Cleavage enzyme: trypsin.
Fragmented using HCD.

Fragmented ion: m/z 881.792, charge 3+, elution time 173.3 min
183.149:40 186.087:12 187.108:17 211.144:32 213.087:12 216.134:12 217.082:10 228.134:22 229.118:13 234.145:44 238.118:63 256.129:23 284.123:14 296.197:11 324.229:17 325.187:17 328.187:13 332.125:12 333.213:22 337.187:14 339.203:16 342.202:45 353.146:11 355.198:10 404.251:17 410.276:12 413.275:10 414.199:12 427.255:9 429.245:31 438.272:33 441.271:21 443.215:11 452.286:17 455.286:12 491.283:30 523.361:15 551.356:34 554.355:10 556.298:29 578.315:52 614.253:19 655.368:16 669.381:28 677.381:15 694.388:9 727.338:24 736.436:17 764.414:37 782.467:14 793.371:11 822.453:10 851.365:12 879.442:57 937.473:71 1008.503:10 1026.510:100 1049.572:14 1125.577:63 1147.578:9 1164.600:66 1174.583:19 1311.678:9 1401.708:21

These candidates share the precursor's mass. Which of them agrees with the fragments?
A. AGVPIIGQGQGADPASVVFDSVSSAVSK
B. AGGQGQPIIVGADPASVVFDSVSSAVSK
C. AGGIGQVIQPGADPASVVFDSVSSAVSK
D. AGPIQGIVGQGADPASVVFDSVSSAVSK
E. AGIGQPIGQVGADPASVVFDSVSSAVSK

A.

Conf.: 99%
Annotated peaks:
* 234.145 = y2
* 333.213 = y3
* 404.251 = y4
* 491.283 = y5
* 578.315 = y6
* 677.381 = y7
* 764.414 = y8
* 879.442 = y9
* 1026.510 = y10
* 1125.577 = y11
* 1311.678 = y13
* 228.134 = b3
* 325.187 = b4
* 438.272 = b5
* 551.356 = b6
* 736.436 = b8
* 1049.572 = b12
* 1164.600 = b13
* 216.134 = y2-18
* 1008.503 = y10-18
* 1147.578 = b13-17
* 1401.708 = b16-18
* 410.276 = a5
* 523.361 = a6
* 183.149 = int(PI-28)
* 186.087 = int(GQ)
* 187.108 = int(SV)
* 211.144 = int(PI)
* 213.087 = int(DP)
* 238.118 = int(PAS-18)
* 256.129 = int(PAS)
* 284.123 = int(ADP)
* 324.229 = int(PII)
* 355.198 = int(PASV)